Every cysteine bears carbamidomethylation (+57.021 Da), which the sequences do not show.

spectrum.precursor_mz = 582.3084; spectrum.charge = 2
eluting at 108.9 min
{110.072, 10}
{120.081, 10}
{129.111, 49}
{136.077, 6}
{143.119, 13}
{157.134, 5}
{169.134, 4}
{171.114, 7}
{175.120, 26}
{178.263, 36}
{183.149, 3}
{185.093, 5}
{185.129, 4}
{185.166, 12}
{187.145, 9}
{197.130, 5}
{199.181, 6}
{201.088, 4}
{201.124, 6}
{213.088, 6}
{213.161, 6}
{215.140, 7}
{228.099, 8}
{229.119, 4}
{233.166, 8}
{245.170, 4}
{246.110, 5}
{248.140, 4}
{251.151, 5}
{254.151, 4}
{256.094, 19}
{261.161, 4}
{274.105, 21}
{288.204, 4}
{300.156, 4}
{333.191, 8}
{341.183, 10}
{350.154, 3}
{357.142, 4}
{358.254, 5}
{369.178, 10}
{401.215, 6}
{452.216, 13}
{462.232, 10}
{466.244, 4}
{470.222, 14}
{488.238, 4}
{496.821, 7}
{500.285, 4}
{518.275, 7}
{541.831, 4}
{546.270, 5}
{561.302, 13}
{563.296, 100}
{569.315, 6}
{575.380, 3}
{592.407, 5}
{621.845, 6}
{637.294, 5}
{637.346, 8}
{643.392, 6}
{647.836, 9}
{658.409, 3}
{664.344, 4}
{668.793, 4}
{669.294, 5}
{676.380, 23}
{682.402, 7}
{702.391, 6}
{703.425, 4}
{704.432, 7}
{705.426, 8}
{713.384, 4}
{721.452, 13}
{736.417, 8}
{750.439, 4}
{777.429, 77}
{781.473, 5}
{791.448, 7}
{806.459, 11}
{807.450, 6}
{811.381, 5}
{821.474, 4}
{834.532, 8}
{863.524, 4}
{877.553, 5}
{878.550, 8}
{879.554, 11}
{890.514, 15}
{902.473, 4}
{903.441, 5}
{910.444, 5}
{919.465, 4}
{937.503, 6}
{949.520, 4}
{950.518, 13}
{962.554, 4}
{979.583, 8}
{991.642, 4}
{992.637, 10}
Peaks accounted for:
175.120,y1 +R
466.244,y4 +YAG
563.296,y5 +P
676.380,y6 +I
777.429,y7 +T
890.514,y8 +I
274.105,b3 +N(+0.98)GT
488.238,b5 +IT
546.270,y5-17
256.094,b3-18
369.178,b4-18
470.222,b5-18
246.110,a3
136.077,immonium Y
Peptide matches:
- N(+0.98)GTITIPYAGR, 98%
Modified residues: deamidation on N1
Precursor error: +3.4 ppm
Matched intensity: 35%
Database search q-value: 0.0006
Measured neutral mass: 1162.602 Da

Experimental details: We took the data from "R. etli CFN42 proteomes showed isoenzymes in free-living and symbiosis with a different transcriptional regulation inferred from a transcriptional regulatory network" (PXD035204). Sample from Rhizobium etli CFN 42. The sample: strain: CFN42; material: bacteroids from root nodules; setting: symbiosis with Phaseolus vulgaris; time: 18 days post-inoculation. Cleaved with trypsin. Instrument: LTQ (fragmentation by HCD).